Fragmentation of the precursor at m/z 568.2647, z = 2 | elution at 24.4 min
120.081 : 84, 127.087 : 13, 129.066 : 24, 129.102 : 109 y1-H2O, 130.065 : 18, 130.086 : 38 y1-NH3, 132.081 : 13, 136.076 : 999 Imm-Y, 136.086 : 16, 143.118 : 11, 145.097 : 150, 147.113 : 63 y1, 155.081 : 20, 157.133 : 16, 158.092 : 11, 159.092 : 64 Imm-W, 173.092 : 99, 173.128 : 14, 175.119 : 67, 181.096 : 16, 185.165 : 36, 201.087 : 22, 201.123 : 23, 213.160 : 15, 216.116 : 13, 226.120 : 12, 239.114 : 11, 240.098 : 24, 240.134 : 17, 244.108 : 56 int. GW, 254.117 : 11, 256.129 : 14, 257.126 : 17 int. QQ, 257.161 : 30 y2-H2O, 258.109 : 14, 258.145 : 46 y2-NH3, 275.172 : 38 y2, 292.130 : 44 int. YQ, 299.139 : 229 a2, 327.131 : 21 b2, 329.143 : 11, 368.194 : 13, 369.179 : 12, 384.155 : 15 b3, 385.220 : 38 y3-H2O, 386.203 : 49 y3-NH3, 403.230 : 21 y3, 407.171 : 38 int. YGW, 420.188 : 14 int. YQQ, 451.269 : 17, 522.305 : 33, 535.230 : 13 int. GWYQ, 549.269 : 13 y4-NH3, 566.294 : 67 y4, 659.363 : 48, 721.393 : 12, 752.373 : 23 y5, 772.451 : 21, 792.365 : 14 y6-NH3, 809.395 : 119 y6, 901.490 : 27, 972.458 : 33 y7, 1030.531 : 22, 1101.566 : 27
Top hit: YYGWYQQK
ID confidence: high
Lower-ranked matches: n/a
Molecular formula: C56H70N12O14
Share of listed intensity explained: 68%
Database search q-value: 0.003
Neutral mass: 1134.515 Da
Residues whose order the peaks leave open: none

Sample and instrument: Enzyme used for proteolysis: trypsin. Tandem mass spectra were obtained on Q Exactive HF by means of HCD fragmentation.